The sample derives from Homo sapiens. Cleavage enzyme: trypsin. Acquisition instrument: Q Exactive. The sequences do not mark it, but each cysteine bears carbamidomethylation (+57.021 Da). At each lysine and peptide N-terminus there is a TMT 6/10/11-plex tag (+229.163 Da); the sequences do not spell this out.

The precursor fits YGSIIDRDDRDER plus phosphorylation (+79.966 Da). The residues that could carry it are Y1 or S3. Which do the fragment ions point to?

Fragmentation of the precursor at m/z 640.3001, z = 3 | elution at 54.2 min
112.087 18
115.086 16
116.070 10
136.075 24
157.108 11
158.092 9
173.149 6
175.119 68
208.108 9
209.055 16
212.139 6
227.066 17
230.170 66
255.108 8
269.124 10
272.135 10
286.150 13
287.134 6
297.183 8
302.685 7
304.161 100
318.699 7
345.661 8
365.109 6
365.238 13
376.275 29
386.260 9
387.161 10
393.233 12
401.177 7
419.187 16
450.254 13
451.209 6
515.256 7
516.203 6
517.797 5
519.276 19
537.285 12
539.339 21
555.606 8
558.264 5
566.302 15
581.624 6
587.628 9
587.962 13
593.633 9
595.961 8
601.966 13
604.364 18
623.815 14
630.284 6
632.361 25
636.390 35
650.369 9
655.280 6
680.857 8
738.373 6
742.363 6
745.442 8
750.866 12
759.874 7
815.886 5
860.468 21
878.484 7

The modification resides on S3; written in full, YGS(+79.97)IIDRDDRDER. Looking at b1 at 393.233 and b2 at 450.254, the match is with S3, not with Y1.

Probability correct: 99%
Fragment ions: y1 (175.119) | y2 (304.161) | y3 (419.187) | y5++ (345.661) | b1 (393.233) | b2 (450.254) | y1-H2O (157.108) | y1-NH3 (158.092) | y2-H2O (286.150) | y2-NH3 (287.134) | y3-H2O (401.177) | y4-NH3 (558.264) | b3-H3PO4 (519.276) | b4-H3PO4 (632.361) | b5-H3PO4 (745.442) | b6-H3PO4 (860.468) | b8-H3PO4++ (566.302) | b9-H3PO4++ (623.815) | a1 (365.238) | int DR (272.135) | int DRD (387.161) | int DRDE (516.203) | imm R-NH3 (112.087) | imm Y (136.075) | cleaved tag (230.170)